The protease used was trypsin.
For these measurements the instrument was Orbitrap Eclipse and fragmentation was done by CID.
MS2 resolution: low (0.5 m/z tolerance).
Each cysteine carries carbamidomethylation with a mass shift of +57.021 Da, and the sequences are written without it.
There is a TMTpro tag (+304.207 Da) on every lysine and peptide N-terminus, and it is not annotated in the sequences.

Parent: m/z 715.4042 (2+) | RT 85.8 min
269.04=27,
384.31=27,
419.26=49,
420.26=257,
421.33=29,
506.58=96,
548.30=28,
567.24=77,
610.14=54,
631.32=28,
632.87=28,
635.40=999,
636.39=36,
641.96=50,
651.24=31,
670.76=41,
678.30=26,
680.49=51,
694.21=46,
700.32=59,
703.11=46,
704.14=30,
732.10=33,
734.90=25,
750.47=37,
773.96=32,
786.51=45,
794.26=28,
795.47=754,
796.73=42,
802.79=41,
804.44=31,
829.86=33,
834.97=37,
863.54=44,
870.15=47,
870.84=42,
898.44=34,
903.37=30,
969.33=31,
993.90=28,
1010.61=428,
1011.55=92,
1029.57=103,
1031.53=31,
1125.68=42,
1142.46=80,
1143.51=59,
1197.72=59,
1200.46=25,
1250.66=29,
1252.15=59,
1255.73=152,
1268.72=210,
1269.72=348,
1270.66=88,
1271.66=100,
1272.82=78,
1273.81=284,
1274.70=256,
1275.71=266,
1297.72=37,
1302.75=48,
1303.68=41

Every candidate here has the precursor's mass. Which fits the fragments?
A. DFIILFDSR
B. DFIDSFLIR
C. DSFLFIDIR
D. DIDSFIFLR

Select B (DFIDSFLIR).

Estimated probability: 0.99
Identified fragments: 384.31 (y3-NH3) | 420.26 (b1) | 421.33 (b1+i) | 548.30 (y4) | 567.24 (b2) | 635.40 (y5) | 636.39 (y5+i) | 680.49 (b3) | 750.47 (y6) | 795.47 (b4) | 863.54 (y7) | 1010.61 (y8) | 1029.57 (b6) | 1142.46 (b7) | 1143.51 (b7+i) | 1255.73 (b8)